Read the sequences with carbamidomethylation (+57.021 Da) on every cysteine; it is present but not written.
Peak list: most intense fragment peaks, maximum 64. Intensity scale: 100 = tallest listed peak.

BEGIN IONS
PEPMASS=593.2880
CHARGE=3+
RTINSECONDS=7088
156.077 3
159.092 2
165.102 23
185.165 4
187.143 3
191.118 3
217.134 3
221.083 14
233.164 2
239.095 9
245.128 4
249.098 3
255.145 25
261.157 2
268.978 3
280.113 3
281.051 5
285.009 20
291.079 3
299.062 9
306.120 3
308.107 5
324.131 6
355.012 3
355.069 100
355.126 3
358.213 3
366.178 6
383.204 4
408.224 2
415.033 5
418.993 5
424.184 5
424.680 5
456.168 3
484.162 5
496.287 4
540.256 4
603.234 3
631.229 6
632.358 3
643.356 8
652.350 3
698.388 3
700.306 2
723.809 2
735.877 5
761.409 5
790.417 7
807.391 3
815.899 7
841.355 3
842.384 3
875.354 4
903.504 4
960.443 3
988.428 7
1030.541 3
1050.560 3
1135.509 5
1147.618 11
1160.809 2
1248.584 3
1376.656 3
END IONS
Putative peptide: FCADHPFLFFIQHV (secure, 99%)
Precursor error: -1.4 ppm | Cleavages seen: 10 of 13 | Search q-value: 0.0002 | Order not fixed by the main ion series: A3-H5, H13-V14
Assigned peaks: 255.145 y2 | 280.113 a2 | 308.107 b2 | 324.131 internal ADH | 358.213 internal PFL | 366.178 y3-NH3 | 383.204 y3 | 408.224 internal FLF | 484.162 internal CADH | 496.287 y4 | 603.234 a5 | 631.229 b5 | 643.356 y5 | 652.350 internal PFLFF | 735.877 y12++ | 790.417 y6 | 807.391 y13-NH3++ | 815.899 y13++ | 875.354 b7 | 903.504 y7 | 960.443 a8 | 988.428 b8 | 1050.560 y8 | 1135.509 b9 | 1147.618 y9

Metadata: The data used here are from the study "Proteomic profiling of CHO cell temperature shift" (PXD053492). This sample is of Cricetulus griseus origin. The sample was digested using trypsin. Acquired on Orbitrap Eclipse with HCD.